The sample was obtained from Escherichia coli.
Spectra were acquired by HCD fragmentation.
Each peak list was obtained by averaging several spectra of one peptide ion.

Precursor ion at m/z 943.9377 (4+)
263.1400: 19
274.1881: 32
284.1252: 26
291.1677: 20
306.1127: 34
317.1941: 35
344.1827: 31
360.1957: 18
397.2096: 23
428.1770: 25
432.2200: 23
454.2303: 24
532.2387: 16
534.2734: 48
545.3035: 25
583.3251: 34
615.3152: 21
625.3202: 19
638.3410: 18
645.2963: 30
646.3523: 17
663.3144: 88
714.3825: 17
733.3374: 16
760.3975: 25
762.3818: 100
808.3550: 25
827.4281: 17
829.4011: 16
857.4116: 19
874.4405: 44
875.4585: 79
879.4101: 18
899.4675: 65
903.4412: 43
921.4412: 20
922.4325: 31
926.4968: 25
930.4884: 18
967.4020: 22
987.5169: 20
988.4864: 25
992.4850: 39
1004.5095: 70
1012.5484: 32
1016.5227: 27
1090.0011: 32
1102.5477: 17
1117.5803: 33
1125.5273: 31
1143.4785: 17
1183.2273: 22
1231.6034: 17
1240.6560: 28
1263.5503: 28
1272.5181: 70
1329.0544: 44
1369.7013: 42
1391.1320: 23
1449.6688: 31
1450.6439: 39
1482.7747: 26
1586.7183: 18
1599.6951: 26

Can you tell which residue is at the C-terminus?
The residue is arginine (R).

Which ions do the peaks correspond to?
y3 = 317.1941; y4 = 432.2200; int PSAFE = 532.2387; y5 = 545.3035; b6 = 645.2963; y6 = 646.3523; y7 = 760.3975; b7 = 808.3550; y15++ = 829.4011; y8-NH3 = 857.4116; y8 = 874.4405; b8-H2O = 903.4412; b8 = 921.4412; y17++ = 922.4325; y9 = 987.5169; b9 = 992.4850; y20++ = 1090.0011; y10 = 1102.5477; y21++ = 1125.5273; y11 = 1231.6034; y23++ = 1263.5503; y26++ = 1391.1320; y13 = 1449.6688; y14 = 1586.7183

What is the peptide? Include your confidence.
MLDEGVYLAPSAFEAGFMSVAHSMEDINNTIDAAR, very high, 99%